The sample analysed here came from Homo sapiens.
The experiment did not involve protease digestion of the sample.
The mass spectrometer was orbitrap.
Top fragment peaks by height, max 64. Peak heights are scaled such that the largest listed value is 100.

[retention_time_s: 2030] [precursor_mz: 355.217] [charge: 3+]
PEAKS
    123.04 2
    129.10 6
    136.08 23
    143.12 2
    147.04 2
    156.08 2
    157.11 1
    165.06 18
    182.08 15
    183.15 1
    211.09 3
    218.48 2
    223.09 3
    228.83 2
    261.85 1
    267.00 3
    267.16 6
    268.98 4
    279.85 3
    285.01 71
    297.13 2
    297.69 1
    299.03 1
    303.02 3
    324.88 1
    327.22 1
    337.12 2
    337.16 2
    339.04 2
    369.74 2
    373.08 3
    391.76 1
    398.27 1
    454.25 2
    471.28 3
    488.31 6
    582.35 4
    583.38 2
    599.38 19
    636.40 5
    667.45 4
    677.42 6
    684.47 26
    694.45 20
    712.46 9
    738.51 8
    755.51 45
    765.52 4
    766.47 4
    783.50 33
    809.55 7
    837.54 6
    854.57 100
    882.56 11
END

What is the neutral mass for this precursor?
It is 1062.629 Da, since (m/z − 1.00728) × 3 gives that value.

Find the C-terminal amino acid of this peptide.
Tyrosine, Y.

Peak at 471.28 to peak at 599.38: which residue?
A residue mass of 128.09, that of lysine (K), matches the observed gap of 128.10.

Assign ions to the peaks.
182.08 (y1), 157.11 (b2²⁺), 471.28 (b4), 599.38 (b5), 712.46 (b6), 783.50 (b7), 882.56 (b8), 454.25 (b4-NH3), 582.35 (b5-NH3), 694.45 (b6-H2O), 766.47 (b7-NH3), 684.47 (a6), 755.51 (a7), 854.57 (a8), 136.08 (imm(Y))

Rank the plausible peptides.
RRSAKIAVY - confident, 99%

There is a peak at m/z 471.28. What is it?
m/z 471.28 is assigned as b4, that is, the first 4 residues (RRSA), charge 1+.

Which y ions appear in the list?
y1.

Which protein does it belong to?
Zinc finger protein 512 (ZNF512, Q96ME7), residues 340 to 348.